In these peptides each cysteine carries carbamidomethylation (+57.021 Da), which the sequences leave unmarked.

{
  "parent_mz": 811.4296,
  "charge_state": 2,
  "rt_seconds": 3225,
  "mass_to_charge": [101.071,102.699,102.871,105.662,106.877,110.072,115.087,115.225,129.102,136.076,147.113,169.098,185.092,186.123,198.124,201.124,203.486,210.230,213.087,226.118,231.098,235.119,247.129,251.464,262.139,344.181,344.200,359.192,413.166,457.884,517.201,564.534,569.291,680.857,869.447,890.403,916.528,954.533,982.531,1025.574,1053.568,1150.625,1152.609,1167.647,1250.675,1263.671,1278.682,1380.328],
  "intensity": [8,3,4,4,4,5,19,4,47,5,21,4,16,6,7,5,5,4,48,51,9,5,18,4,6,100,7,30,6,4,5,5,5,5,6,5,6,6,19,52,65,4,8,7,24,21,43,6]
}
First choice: GKPRAEETLAPQPDL
Confidence in the match: 99%
Modified residues: none | Molecular formula: C70H116N20O24 | Theoretical neutral mass: 1620.8471 Da | Error: -1.5 ppm | Explained intensity: 45% | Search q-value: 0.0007 | Protein match: cGMP-inhibited 3',5'-cyclic phosphodiesterase 3A (Pde3a, Q9Z0X4) | Residues: 1127-1141 | Organism: Mus musculus
Labelled peaks:
| m/z | ion |
|---|---|
| 247.129 | y2 |
| 344.181 | y3 |
| 569.291 | y5 |
| 186.123 | b2 |
| 869.447 | b8 |
| 982.531 | b9 |
| 1053.568 | b10 |
| 1150.625 | b11 |
| 1278.682 | b12 |
| 169.098 | b2-17 |
| 954.533 | a9 |
| 1025.574 | a10 |
| 101.071 | immonium Q |

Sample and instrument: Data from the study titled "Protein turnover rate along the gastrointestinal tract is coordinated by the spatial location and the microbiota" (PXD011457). The biological source of the sample is Mus musculus. Sample details: fraction: SAX fraction pH 11. The protein sample was treated with trypsin for digestion. Fragmentation was carried out by HCD.